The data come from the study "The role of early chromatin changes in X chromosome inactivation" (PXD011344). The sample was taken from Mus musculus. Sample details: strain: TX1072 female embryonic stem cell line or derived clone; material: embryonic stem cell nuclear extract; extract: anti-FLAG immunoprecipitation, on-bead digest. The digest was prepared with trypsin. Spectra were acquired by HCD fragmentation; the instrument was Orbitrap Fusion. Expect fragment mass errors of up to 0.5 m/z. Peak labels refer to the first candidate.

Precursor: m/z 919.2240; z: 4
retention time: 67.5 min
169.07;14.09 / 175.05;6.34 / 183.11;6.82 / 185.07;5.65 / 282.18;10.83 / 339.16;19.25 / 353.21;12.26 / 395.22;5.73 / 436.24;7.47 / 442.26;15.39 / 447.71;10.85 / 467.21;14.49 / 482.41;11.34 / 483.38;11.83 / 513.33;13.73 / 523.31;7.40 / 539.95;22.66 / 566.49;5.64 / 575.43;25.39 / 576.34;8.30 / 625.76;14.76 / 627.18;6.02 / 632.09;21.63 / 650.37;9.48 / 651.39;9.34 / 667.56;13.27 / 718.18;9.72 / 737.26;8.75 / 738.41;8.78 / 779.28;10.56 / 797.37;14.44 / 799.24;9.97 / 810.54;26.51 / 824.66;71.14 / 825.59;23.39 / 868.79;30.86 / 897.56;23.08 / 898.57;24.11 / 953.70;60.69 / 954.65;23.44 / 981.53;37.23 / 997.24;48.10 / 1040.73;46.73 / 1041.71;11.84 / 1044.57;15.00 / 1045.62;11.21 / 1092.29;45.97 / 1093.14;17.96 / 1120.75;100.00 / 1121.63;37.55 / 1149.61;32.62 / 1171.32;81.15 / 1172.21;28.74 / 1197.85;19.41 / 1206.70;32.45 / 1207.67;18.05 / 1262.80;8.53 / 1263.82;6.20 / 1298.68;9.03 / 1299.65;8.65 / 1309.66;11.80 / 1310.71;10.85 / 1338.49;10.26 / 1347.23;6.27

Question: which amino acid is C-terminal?
R, that is, arginine.

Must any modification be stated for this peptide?
No, there is none to report.

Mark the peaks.
175.05: y1+ | 185.07: b2+ | 282.18: b3+ | 395.22: b4+ | 442.26: y4+ | 513.33: y5+ | 523.31: b5+ | 539.95: b11++ | 575.43: b12++ | 632.09: b13++ | 667.56: b14++ | 738.41: b7+ | 810.54: y8+ | 824.66: y15++ | 897.56: y9+ | 898.57: y27+++ | 953.70: y18++ | 981.53: b10+ | 997.24: y19++ | 1040.73: y20++ | 1044.57: y10+ | 1045.62: y10+ iso1 | 1092.29: y21++ | 1120.75: y22++ | 1149.61: b12+ | 1171.32: y23++ | 1197.85: y24-H2O++ | 1206.70: y24++ | 1262.80: b13+ | 1263.82: b13+ iso1 | 1298.68: y26++ | 1309.66: y12+ | 1310.71: y12+ iso1 | 1347.23: y27++

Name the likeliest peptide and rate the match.
  LAPLQQSATAPALATGCSSGSNPQIQHFSPTVAPAVR, probability 99%